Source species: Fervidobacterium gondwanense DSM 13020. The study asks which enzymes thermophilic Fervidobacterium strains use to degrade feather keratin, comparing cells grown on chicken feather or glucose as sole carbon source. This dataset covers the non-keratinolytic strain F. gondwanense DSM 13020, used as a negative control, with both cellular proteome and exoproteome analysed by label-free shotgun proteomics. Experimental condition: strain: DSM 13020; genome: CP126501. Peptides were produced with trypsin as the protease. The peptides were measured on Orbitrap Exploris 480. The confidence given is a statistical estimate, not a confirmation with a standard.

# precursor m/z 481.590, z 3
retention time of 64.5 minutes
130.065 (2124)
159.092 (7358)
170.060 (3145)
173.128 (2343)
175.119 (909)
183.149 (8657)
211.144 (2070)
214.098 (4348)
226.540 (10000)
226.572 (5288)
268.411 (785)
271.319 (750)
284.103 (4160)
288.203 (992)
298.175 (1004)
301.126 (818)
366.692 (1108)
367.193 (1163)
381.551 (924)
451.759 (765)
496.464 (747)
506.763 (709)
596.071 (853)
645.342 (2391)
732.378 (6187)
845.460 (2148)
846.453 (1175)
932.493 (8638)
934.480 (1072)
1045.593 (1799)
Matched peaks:
183.149,internal-PI-CO
932.493,y8+
159.092,immonium W
732.378,y6+
284.103,b2-NH3+
645.342,y5+
845.460,y7+
211.144,internal-PI
1045.593,y9+
366.692,y6++
298.175,internal-PIS
288.203,y2+
381.551,y10+++
175.119,y1+
301.126,b2+
Hits:
1) WNPISISGYHIR (confident)
Modifications: none
Chemical formula: C67H99N19O17
Calculated monoisotopic mass: 1441.7466 Da
Backbone bonds with an ion: 8 of 11
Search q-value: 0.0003
Order taken from the database: W1-N2, G8-H10